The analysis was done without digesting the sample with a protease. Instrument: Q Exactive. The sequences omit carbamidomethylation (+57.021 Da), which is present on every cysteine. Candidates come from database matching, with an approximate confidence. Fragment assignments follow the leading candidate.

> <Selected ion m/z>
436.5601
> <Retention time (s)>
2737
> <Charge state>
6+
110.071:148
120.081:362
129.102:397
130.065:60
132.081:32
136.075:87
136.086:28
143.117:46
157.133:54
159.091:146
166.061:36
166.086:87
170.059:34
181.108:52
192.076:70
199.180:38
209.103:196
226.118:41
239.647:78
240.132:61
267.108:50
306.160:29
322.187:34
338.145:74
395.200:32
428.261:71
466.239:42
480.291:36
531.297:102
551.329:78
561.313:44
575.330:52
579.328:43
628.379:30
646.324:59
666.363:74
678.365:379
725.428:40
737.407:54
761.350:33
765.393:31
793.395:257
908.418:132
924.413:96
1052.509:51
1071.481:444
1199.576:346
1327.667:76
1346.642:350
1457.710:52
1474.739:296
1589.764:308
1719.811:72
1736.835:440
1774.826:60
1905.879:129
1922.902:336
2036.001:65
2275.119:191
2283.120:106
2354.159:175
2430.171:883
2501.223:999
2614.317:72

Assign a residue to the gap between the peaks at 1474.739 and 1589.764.
A difference of 115.025 is observed; it matches aspartate (D), residue mass 115.027.

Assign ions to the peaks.
166.086 y1, 239.647 y3(2+), 678.365 y5, 793.395 y6, 908.418 y7, 1071.481 y8, 1199.576 y9, 1346.642 y10, 1474.739 y11, 1589.764 y12, 1736.835 y13, 1922.902 y14, 2036.001 y15, 2430.171 y18, 2501.223 y19, 322.187 b3, 226.118 b4(2+), 579.328 b5, 646.324 b15(3+), 1457.710 y11-NH3, 1719.811 y13-NH3, 1905.879 y14-NH3, 561.313 b5-H2O, 2275.119 b18-H2O, 157.133 a2, 551.329 a5, 2614.317 prec, 181.108 int AH-CO, 209.103 int AH, 267.108 int HE, 338.145 int AHE, 395.200 int HEK, 466.239 int AHEK, 575.330 int KIWF, 110.071 immonium H, 120.081 immonium F, 136.075 immonium Y, 159.091 immonium W

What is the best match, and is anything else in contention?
{"LAHEKIWFDKFKYDDAERRF": "99%"}

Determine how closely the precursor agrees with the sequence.
Theoretical m/z 436.5594; mass error +1.6 ppm.

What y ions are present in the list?
y1, y3, y5, y6, y7, y8, y9, y10, y11, y12, y13, y14, y15, y18 and y19.